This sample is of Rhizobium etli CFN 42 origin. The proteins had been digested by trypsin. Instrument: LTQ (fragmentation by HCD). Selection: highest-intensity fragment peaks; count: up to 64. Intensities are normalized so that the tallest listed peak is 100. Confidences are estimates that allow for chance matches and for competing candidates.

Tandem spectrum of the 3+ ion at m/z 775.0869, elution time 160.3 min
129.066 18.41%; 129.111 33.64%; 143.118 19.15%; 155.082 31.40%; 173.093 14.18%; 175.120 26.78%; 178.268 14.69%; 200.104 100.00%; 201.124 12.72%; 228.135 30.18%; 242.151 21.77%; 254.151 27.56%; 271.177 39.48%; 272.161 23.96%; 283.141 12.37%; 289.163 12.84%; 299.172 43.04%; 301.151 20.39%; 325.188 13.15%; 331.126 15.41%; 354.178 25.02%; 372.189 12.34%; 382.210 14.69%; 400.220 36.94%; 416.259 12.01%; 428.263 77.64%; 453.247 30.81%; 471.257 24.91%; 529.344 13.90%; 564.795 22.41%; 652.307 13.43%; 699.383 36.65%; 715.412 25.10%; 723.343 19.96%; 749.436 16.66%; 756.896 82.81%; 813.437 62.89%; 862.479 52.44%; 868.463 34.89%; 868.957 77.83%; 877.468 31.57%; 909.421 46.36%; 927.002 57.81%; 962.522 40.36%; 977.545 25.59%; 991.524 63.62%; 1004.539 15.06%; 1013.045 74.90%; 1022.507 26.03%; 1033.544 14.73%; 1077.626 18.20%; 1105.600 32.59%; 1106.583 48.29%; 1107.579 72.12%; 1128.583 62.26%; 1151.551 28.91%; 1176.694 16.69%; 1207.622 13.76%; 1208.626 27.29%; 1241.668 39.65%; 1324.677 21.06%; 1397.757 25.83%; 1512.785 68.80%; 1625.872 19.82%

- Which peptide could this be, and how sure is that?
  1. GAAVTAVQIDGVLHEFSSIPGVR (99%)

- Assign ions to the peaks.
  b2 (129.07) | int. PG (155.08) | int. TA (173.09) | y1 (175.12) | b3 (200.10) | int. VT (201.12) | int. VQ (228.14) | int. QI (242.15) | int. PGV (254.15) | y5++ (271.18) | int. AVT (272.16) | b4 (299.17) | b5-H2O (382.21) | b5 (400.22) | y4 (428.26) | b6-H2O (453.25) | b6 (471.26) | y10++ (564.80) | y13++ (699.38) | y7 (715.41) | y14++ (756.90) | y15++ (813.44) | y8 (862.48) | y16-H2O++ (868.46) | y16-NH3++ (868.96) | y16++ (877.47) | y17++ (927.00) | y18++ (962.52) | y9 (991.52) | y19-NH3++ (1004.54) | y19++ (1013.05) | y10 (1128.58) | y11 (1241.67) | y13 (1397.76) | y14 (1512.79) | y15 (1625.87)